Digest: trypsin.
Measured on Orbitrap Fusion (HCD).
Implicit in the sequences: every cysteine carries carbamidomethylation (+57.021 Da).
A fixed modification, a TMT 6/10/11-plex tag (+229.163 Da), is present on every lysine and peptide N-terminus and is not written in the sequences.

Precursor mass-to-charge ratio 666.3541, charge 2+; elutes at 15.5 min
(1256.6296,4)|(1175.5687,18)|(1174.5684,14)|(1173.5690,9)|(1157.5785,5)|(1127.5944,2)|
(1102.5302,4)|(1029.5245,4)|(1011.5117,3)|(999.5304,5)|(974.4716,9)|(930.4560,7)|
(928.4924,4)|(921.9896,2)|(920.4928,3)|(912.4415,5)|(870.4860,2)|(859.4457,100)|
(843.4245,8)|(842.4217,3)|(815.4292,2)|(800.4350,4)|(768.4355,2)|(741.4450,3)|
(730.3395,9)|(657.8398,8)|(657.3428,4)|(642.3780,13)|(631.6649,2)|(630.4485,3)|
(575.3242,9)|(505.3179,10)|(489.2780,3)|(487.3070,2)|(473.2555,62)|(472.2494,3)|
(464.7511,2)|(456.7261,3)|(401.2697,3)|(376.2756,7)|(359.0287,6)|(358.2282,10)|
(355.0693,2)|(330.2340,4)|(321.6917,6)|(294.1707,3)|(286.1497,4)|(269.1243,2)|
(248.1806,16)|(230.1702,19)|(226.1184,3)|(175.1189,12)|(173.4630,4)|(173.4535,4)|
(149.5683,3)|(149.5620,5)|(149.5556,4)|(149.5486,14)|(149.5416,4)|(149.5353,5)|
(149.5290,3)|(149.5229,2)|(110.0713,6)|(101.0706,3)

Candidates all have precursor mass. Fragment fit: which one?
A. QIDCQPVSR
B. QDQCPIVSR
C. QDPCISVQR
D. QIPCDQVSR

(C)

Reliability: firm, 99%
Annotation: imm Q (101.0706) | y(1) (175.1189) | tag ion (230.1702) | y(2)-17 (286.1497) | a(1) (330.2340) | b(1) (358.2282) | y(4)-17 (472.2494) | b(2) (473.2555) | y(4) (489.2780) | precursor-18^2 (657.3428) | precursor-17^2 (657.8398) | b(4) (730.3395) | a(5) (815.4292) | y(7)-17 (842.4217) | b(5) (843.4245) | y(7) (859.4457) | b(6)-18 (912.4415) | b(6) (930.4560) | y(8) (974.4716) | b(7)-18 (1011.5117) | b(7) (1029.5245) | b(8) (1157.5785)